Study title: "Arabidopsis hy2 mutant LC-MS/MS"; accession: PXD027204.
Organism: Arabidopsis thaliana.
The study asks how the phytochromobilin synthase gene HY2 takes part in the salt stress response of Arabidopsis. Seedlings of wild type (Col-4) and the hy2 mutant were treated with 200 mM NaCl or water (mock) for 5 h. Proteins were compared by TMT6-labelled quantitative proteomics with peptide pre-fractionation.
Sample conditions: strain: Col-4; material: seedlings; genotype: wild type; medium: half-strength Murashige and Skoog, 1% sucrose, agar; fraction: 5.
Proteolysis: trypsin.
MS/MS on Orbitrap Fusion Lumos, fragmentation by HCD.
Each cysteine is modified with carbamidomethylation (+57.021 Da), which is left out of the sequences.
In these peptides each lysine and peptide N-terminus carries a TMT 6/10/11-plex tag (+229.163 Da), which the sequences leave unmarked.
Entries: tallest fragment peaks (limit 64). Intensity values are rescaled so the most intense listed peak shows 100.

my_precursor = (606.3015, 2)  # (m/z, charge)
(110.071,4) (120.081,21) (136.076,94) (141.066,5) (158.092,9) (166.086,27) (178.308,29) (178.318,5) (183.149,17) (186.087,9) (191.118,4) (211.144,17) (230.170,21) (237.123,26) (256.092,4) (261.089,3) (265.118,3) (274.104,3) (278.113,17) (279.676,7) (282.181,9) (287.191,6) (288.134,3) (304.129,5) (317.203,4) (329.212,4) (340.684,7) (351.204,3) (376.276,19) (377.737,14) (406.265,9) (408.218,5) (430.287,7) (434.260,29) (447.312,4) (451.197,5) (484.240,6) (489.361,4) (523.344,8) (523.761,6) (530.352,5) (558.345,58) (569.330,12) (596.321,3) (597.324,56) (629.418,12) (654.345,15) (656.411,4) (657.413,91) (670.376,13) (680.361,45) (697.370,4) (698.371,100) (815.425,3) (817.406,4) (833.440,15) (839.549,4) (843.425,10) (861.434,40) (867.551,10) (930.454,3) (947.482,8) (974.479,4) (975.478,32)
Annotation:
166.086	y1 +F
237.123	y2 +A
287.191	b1 +G
434.260	b2 +F
597.324	b3 +Y
698.371	b4 +T
861.434	b5 +Y
975.478	b6 +N
680.361	b4-H2O
843.425	b5-H2O
406.265	a2
569.330	a3
670.376	a4
833.440	a5
947.482	a6
158.092	int. NA-CO
186.087	int. NA
265.118	int. YT
278.113	int. YN
120.081	F immonium
136.076	Y immonium
230.170	whole tag
Likeliest peptide: GFYTYNAF (prob. 99%)
Modified residues: only the fixed ones; Theoretical neutral mass: 1210.5862 Da; Precursor mass error: +1.9 ppm; Cleavages seen: 7 of 7; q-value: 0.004; Precursor neutral mass: 1210.588 Da